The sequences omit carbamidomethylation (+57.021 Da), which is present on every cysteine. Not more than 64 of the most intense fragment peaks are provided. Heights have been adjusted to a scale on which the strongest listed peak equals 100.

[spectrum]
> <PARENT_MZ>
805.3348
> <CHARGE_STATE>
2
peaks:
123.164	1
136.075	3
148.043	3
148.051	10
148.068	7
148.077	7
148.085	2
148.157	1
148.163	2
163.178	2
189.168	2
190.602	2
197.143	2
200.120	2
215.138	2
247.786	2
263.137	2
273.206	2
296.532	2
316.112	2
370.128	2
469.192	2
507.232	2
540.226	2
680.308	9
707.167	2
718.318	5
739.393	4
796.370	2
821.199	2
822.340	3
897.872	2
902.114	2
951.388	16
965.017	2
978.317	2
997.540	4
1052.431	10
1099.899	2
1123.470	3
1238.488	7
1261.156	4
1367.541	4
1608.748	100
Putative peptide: ELEDATET[Formyl]ADAM[Oxidation]NR (prob. 0.85); or anything else (prob. 0.15)
PTMs: formylation on T8 and oxidation on M12
Theoretical neutral mass: 1608.6573 Da
Precursor error: -1.4 ppm
Backbone bonds with an ion: 7 of 13
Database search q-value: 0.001
Residues the ladder does not order: E1-L2, T8-D10, A11-R14
Fragment assignments:
215.138	a(2)
316.112	int. EDA
469.192	b(4)-H2O
507.232	y(4)
540.226	b(5)-H2O
822.340	y(7)
951.388	y(8)
1052.431	y(9)
1123.470	y(10)
1238.488	y(11)
1367.541	y(12)

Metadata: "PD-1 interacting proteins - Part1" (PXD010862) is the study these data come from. The sample was obtained from Mus musculus. Recorded for this sample: material: CD4+ effector T cells; extract: Strep-Tactin affinity purification of PD-1 complexes. Peptides were produced with trypsin as the protease. The mass spectrometer was Orbitrap Fusion Lumos. Charge deconvolution was applied to those fragments whose charge was readable.